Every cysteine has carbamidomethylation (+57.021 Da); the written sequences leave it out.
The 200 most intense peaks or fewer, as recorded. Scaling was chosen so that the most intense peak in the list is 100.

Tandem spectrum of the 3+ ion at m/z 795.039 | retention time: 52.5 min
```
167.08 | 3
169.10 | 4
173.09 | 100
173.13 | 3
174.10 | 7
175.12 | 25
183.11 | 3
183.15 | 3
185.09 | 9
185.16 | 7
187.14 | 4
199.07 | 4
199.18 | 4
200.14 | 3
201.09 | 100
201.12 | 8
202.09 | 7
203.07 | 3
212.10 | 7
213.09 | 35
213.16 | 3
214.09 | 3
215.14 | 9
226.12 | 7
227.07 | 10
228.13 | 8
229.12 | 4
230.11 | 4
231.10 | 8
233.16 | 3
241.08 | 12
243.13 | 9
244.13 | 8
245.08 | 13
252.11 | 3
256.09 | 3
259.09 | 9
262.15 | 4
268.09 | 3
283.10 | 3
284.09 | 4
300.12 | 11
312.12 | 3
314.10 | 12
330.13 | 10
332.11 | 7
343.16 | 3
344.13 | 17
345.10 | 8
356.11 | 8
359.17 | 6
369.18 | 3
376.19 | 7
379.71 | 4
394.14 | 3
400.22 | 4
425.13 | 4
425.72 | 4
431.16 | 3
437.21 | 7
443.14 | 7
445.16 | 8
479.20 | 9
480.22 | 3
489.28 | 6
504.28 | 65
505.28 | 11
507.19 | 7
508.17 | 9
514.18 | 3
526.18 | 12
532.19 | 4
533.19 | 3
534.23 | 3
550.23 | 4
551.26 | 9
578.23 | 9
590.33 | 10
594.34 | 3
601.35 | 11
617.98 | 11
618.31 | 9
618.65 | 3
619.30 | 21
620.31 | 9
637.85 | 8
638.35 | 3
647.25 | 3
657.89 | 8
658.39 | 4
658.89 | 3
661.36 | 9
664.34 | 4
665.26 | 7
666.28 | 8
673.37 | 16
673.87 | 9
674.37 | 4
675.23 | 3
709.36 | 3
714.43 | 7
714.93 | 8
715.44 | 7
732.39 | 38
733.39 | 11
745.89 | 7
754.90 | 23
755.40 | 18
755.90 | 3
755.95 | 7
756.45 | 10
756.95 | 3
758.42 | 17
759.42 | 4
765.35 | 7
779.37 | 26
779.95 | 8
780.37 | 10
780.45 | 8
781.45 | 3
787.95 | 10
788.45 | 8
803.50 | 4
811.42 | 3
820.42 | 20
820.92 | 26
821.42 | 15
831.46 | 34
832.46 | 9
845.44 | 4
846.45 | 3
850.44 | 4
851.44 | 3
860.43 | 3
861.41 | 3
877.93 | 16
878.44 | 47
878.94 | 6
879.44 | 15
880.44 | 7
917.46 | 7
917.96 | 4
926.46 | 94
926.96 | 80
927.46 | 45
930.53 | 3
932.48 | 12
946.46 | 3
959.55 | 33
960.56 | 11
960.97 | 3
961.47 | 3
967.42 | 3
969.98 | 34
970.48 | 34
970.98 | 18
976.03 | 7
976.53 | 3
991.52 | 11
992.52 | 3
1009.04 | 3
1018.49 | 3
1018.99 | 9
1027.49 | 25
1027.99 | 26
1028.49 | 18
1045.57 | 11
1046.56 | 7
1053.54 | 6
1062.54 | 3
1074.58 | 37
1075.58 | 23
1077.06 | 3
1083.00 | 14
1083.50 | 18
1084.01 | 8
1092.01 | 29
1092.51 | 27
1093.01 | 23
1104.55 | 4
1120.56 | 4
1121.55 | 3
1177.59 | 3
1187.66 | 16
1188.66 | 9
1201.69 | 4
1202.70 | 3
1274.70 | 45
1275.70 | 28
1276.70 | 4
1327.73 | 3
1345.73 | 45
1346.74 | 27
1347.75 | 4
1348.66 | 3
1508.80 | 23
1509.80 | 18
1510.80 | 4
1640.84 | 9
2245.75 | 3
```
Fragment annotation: [(175.12, "y1"), (504.28, "y4"), (619.30, "y5"), (732.39, "y6"), (831.46, "y7"), (959.55, "y8"), (1074.58, "y9"), (1187.66, "y10"), (594.34, "y10++"), (1274.70, "y11"), (637.85, "y11++"), (1345.73, "y12"), (673.37, "y12++"), (1508.80, "y13"), (754.90, "y13++"), (820.42, "y14++"), (877.93, "y15++"), (926.46, "y16++"), (969.98, "y17++"), (1027.49, "y18++"), (1092.01, "y19++"), (201.09, "b2"), (330.13, "b3"), (445.16, "b4"), (532.19, "b5"), (400.22, "y3-NH3"), (244.13, "y4-NH3++"), (1327.73, "y12-H2O"), (745.89, "y13-H2O++"), (811.42, "y14-H2O++"), (917.46, "y16-H2O++"), (960.97, "y17-H2O++"), (1018.49, "y18-H2O++"), (1083.00, "y19-H2O++"), (312.12, "b3-H2O"), (514.18, "b5-H2O"), (173.09, "a2"), (167.08, "internal-SP-H2O"), (173.13, "internal-SI-CO"), (183.11, "internal-SI-H2O"), (185.09, "internal-SP"), (185.16, "internal-VI-CO"), (201.12, "internal-SI"), (203.07, "internal-DS"), (213.09, "internal-PD"), (213.16, "internal-VI"), (215.14, "internal-LE-CO"), (227.07, "internal-ED-H2O"), (229.12, "internal-ID"), (231.10, "internal-EE-CO"), (241.08, "internal-EE-H2O"), (243.13, "internal-LE"), (245.08, "internal-ED"), (259.09, "internal-EE"), (300.12, "internal-DSP"), (314.10, "internal-EDS-H2O"), (332.11, "internal-EDS"), (344.13, "internal-PDM"), (431.16, "internal-SPDM"), (507.19, "internal-PDMY"), (578.23, "internal-PDMYA"), (665.26, "internal-PDMYAS"), (174.10, "a2 isotope"), (202.09, "b2 isotope"), (214.09, "internal-PD isotope"), (505.28, "y4 isotope"), (620.31, "y5 isotope"), (638.35, "y11++ isotope"), (673.87, "y12++ isotope"), (674.37, "y12++ 2nd isotope"), (733.39, "y6 isotope"), (755.40, "y13++ isotope"), (820.92, "y14++ isotope"), (821.42, "y14++ 2nd isotope"), (832.46, "y7 isotope"), (917.96, "y16-H2O++ isotope"), (926.96, "y16++ isotope"), (927.46, "y16++ 2nd isotope"), (960.56, "y8 isotope"), (961.47, "y17-H2O++ isotope"), (970.48, "y17++ isotope"), (970.98, "y17++ 2nd isotope"), (1027.99, "y18++ isotope"), (1028.49, "y18++ 2nd isotope"), (1075.58, "y9 isotope"), (1083.50, "y19-H2O++ isotope"), (1084.01, "y19-H2O++ 2nd isotope"), (1092.51, "y19++ isotope"), (1093.01, "y19++ 2nd isotope"), (1188.66, "y10 isotope"), (1275.70, "y11 isotope"), (1276.70, "y11 2nd isotope"), (1346.74, "y12 isotope"), (1347.75, "y12 2nd isotope"), (1509.80, "y13 isotope"), (1510.80, "y13 2nd isotope")]
Matches:
* AEEDSPDMYASIDKVIDSLER - high
Matched intensity: 72% | Bond coverage: 17 of 20 | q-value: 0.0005 | Taxon: Acetivibrio thermocellus | Observed mass: 2382.095 Da

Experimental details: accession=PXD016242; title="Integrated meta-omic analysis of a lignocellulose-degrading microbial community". Protease used: trypsin. The spectra come from Q Exactive, and fragmentation was by HCD.